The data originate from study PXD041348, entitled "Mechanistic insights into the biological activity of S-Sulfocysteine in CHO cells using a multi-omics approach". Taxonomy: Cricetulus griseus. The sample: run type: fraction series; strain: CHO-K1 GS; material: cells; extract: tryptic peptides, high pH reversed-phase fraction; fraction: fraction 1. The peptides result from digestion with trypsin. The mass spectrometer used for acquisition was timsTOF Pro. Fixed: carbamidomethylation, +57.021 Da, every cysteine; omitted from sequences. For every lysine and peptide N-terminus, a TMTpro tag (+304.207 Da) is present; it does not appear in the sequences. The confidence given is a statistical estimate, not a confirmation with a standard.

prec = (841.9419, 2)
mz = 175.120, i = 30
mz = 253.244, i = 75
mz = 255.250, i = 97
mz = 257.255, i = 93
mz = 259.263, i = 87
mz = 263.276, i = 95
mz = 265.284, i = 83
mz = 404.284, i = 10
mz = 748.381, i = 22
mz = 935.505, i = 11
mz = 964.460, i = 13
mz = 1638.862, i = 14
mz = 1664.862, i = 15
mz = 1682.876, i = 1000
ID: VVTDTDETELTR
Match confidence: highly likely
Mods: only the fixed ones | Elemental formula: C64[13C]7H120N16[15N]2O28 | Calculated monoisotopic mass: 1681.8695 Da | Precursor error: -0.1 ppm | Protein match: Eukaryotic translation initiation factor 2 subunit 1 (Eif2s1, G3H1M4) | Residues: 277-288 | Neutral mass: 1681.869 Da | Order taken from the database: V2-D4, T5-D6, E7-T11
Assigned peaks: 1682.876 (prec) | 175.120 (y_1) | 748.381 (y_6) | 964.460 (y_8) | 935.505 (b_6) | 404.284 (b_1)